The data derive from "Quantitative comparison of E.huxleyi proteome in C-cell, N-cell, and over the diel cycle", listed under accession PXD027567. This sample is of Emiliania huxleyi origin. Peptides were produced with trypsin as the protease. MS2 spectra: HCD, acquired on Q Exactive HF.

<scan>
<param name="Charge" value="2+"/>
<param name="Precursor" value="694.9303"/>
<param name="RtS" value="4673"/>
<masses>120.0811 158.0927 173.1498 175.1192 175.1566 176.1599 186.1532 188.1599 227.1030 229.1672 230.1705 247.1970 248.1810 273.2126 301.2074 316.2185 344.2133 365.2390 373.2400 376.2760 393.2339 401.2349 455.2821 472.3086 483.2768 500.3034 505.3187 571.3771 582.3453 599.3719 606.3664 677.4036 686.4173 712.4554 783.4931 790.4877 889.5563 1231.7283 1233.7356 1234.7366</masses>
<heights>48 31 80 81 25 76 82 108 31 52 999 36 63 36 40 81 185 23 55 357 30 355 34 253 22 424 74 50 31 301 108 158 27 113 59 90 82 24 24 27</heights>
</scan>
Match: [TMT6plex]-NGVVIATEK[TMT6plex] (confidence 99%)
Modified residues: a TMT 6/10/11-plex tag on the N-terminus and a TMT 6/10/11-plex tag on K9; Bonds covered: 8 of 8; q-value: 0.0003
Matched peaks:
376.28: y1
505.32: y2
606.37: y3
677.40: y4
790.49: y5
889.56: y6
344.21: b1
401.23: b2
500.30: b3
599.37: b4
712.46: b5
783.49: b6
483.28: b3-NH3
582.35: b4-NH3
316.22: a1
373.24: a2
472.31: a3
571.38: a4
686.42: precursor-NH3++
230.17: intact tag